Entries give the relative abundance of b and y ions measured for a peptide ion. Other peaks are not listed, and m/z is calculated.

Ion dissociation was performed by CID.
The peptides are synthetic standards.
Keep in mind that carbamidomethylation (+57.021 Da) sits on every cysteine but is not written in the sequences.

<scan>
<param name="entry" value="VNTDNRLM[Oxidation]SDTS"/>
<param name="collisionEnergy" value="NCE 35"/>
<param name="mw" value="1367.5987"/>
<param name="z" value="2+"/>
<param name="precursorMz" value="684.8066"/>
<mz>207.10 214.12 315.17 350.67 407.21 409.16 413.19 430.19 480.73 524.25 527.73 544.24 556.19 578.25 581.76 632.29 635.27 669.28 700.34 813.42 825.38 939.42 960.46 1047.49 1054.45 1155.49 1162.52</mz>
<intensity>5 1 5 2 1 8 3 45 5 3 2 4 7 12 25 100 8 8 13 18 6 17 54 11 8 13 17</intensity>
<annotation>"y2" "b2" "b3" "b6^2" "b7^2" "y4" "y7^2" "b4" "b8^2" "b9^2" "y9^2" "b5" "y5" "y10^2" "b10^2" "b11^2" "y11^2" "y6" "b6" "b7" "y7" "y8" "b8" "b9" "y9" "y10" "b10"</annotation>
</scan>

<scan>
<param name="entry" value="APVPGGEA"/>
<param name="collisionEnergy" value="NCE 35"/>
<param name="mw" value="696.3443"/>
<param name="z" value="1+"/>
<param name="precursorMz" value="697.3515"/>
<mz>430.19 479.26 529.26 608.30 626.31</mz>
<intensity>100 1 6 9 2</intensity>
<annotation>"y5" "b6" "y6" "b7" "y7"</annotation>
</scan>

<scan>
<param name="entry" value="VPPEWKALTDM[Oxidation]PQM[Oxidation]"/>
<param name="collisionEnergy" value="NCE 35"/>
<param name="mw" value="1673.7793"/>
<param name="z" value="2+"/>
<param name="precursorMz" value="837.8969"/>
<mz>294.11 391.16 423.22 538.20 569.30 609.30 626.79 642.82 653.23 691.34 737.40 739.84 754.27 755.37 788.36 808.44 867.36 921.52 938.40 1022.57 1066.49 1137.59 1252.57 1284.63 1381.61 1478.67 1509.74</mz>
<intensity>1 27 4 14 1 10 2 2 6 5 12 20 20 30 100 8 6 33 13 14 8 28 6 26 2 28 2</intensity>
<annotation>"y2" "y3" "b4" "y4" "b10^2" "b5" "y10^2" "b11^2" "y5" "b12^2" "b6" "y12^2" "y6" "b13^2" "y13^2" "b7" "y7" "b8" "y8" "b9" "y9" "b10" "y10" "b11" "y11" "y12" "b13"</annotation>
</scan>

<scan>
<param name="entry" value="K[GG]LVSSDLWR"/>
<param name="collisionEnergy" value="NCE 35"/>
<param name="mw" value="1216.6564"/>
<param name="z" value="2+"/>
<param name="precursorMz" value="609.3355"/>
<mz>271.67 338.67 356.23 361.20 455.30 474.28 542.33 589.31 629.36 676.34 744.39 763.37 857.47 862.44 975.53 1043.55</mz>
<intensity>1 2 29 8 64 16 10 10 4 16 10 86 8 100 6 6</intensity>
<annotation>"b4^2" "y5^2" "b2" "y2" "b3" "y3" "b4" "y4" "b5" "y5" "b6" "y6" "b7" "y7" "y8" "b8"</annotation>
</scan>

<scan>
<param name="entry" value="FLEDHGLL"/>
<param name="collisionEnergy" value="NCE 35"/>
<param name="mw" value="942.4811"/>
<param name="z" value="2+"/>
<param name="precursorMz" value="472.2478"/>
<mz>245.19 261.16 302.21 342.17 390.20 398.71 406.70 439.27 505.23 554.29 642.29 683.34 699.31 796.42 812.39</mz>
<intensity>1 32 2 3 4 3 17 3 1 10 3 100 5 9 49</intensity>
<annotation>"y2" "b2" "y3" "y6^2" "b3" "y7^2" "b7^2" "y4" "b4" "y5" "b5" "y6" "b6" "y7" "b7"</annotation>
</scan>

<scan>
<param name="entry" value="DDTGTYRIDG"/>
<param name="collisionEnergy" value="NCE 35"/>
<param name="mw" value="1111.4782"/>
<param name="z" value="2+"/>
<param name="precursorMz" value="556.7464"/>
<mz>191.07 231.06 304.15 332.11 389.13 391.20 405.17 441.72 460.25 461.72 490.18 499.23 519.23 623.31 653.24 724.36 781.38 809.34 882.43 922.43</mz>
<intensity>14 12 13 15 8 2 6 37 27 11 48 27 100 45 10 22 42 29 26 62</intensity>
<annotation>"y2" "b2" "y3" "b3" "b4" "y7^2" "b7^2" "y8^2" "y4" "b8^2" "b5" "y9^2" "b9^2" "y5" "b6" "y6" "y7" "b7" "y8" "b8"</annotation>
</scan>

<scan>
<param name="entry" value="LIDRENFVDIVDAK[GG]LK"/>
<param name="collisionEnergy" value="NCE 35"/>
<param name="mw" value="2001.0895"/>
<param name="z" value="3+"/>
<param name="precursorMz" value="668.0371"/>
<mz>227.18 260.20 287.19 314.18 342.20 344.70 371.20 394.24 444.73 450.78 494.27 498.30 502.33 508.29 551.78 557.83 573.37 608.32 627.35 631.36 657.86 688.40 715.37 741.39 750.89 752.90 787.47 830.95 871.96 888.46 900.55 928.50 945.01 987.53 1015.58 1102.55 1114.65 1215.64 1314.71 1500.77</mz>
<intensity>5 5 2 3 4 2 2 7 12 8 13 6 20 10 91 12 34 64 9 11 12 100 15 9 17 3 89 5 13 33 16 16 9 19 46 27 4 12 6 1</intensity>
<annotation>"b2" "y2" "y4^2" "b5^2" "b3" "y5^2" "b6^2" "y6^2" "b7^2" "y7^2" "b8^2" "b4" "y3" "y8^2" "b9^2" "y9^2" "y4" "b10^2" "b5" "y10^2" "b11^2" "y5" "b12^2" "b6" "b13^2" "y12^2" "y6" "y13^2" "b14^2" "b7" "y7" "b15^2" "y15^2" "b8" "y8" "b9" "y9" "b10" "b11" "b13"</annotation>
</scan>